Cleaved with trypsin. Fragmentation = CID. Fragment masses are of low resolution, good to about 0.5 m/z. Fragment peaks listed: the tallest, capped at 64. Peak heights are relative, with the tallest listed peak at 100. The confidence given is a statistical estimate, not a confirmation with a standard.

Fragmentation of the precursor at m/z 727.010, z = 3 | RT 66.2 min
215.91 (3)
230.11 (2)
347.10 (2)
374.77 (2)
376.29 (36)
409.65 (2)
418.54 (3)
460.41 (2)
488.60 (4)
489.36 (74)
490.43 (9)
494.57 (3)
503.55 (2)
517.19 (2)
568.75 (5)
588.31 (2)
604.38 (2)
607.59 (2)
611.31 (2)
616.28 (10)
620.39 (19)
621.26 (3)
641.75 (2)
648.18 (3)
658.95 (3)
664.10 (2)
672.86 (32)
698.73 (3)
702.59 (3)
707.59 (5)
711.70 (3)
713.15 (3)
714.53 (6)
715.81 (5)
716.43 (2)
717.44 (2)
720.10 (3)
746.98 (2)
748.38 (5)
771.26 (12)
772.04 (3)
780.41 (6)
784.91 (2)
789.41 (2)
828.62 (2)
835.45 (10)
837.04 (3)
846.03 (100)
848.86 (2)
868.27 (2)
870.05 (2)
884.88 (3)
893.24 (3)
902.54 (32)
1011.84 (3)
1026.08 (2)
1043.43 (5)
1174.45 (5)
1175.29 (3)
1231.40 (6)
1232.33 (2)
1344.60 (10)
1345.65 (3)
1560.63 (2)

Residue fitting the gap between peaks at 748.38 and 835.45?
The distance between the peaks is 87.07, which fits the residue mass of serine (S), 87.03.

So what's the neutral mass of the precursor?
It comes to 2178.008 Da, via (m/z − 1.00728) × 3.

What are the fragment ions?
376.29 (y1); 489.36 (y2); 620.39 (y3); 748.38 (y4); 835.45 (y5); 568.75 (y8++); 604.38 (y9++); 784.91 (y12++); 611.31 (b5); 771.26 (b6); 1043.43 (b9); 1174.45 (b10); 1231.40 (b11); 616.28 (b11++); 1344.60 (b12); 672.86 (b12++); 780.41 (b14++); 846.03 (b15++); 902.54 (b16++); 490.43 (y2 isotope); 621.26 (y3 isotope); 1175.29 (b10 isotope); 1232.33 (b11 isotope); 1345.65 (b12 isotope)

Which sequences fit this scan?
* FGDYQC(cam)NSAMGISQMLK(tmt) (confidence 99%)

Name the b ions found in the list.
b5, b6, b9, b10, b11, b12, b14, b15 and b16.

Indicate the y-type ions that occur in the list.
y1, y2, y3, y4, y5, y8, y9 and y12.